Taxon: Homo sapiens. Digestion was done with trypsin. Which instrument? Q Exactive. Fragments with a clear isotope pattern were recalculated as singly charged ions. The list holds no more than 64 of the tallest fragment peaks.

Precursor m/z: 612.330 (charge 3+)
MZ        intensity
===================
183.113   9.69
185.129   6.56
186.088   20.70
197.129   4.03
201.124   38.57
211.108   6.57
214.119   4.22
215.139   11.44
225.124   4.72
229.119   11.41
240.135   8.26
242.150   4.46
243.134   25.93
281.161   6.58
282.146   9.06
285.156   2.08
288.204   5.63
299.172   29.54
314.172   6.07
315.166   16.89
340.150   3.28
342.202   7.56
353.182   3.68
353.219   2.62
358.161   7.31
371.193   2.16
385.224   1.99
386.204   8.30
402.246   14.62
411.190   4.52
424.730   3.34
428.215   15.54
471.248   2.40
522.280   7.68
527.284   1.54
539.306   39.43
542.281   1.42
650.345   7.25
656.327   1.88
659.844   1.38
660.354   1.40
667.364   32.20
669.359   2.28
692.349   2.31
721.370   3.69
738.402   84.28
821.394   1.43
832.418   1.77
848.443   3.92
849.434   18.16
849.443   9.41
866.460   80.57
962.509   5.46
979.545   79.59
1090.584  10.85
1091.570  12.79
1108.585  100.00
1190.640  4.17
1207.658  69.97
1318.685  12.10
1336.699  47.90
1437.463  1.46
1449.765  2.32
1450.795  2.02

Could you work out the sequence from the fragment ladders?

At charge 3+, a precursor m/z of 612.330 gives a neutral mass of 1833.968 Da.

From the C-terminus, the y series, with water plus one proton (19.018) as its origin:
y2 288.204: +269.186 = a gap that may be L/I + R (this step gives no order)
y3 402.246: +114.042 = N
y4 539.306: +137.060 = H
y5 667.364: +128.058 = Q
y6 738.402: +71.038 = A
y7 866.460: +128.058 = Q
y8 979.545: +113.085 = L/I
y9 1108.585: +129.040 = E
y10 1207.658: +99.073 = V
y11 1336.699: +129.041 = E
MH+ minus the last y ion: 498.28 = an unresolved gap

Stepping through the b ions from the N-terminus, beginning from a proton (1.007):
b2 201.124: +200.117 = a gap that may be L/I + S, or T + V (this step gives no order)
b3 315.166: +114.042 = N
b4 386.204: +71.038 = A

The complement of y 1336.699 lies 113.08 from b 386.204: L/I

Sequence with mass gaps: <gap 200.117>NALEVELQAQHN<gap 269.186>. Mass does not tell L from I, so L stands for either.

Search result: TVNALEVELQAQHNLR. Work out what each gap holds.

TV weighs 200.116, for the gap of 200.117.
LR weighs 269.185, for the gap of 269.186.
The peptide's calculated mass is 1833.970 Da.

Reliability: 0.99
Ions assigned: 288.204 is y2 | 402.246 is y3 | 539.306 is y4 | 667.364 is y5 | 738.402 is y6 | 866.460 is y7 | 979.545 is y8 | 1108.585 is y9 | 1207.658 is y10 | 1336.699 is y11 | 201.124 is b2 | 315.166 is b3 | 386.204 is b4 | 385.224 is y3-NH3 | 522.280 is y4-NH3 | 721.370 is y6-NH3 | 849.434 is y7-NH3 | 1090.584 is y9-H2O | 1091.570 is y9-NH3 | 1190.640 is y10-NH3 | 1318.685 is y11-H2O | 659.844 is y11-H2O 2+ | 183.113 is b2-H2O | 185.129 is internal AL | 186.088 is internal NA | 211.108 is internal EV-H2O | 214.119 is internal VN | 215.139 is internal LE-CO | 225.124 is internal LE-H2O | 229.119 is internal EV | 242.150 is internal LQ | 243.134 is internal LE | 285.156 is internal VNA | 299.172 is internal NAL | 314.172 is internal ALE | 340.150 is internal EVE-H2O | 342.202 is internal LEV | 353.182 is internal ELQ-H2O | 358.161 is internal EVE | 371.193 is internal ELQ | 428.215 is internal NALE | 471.248 is internal LEVE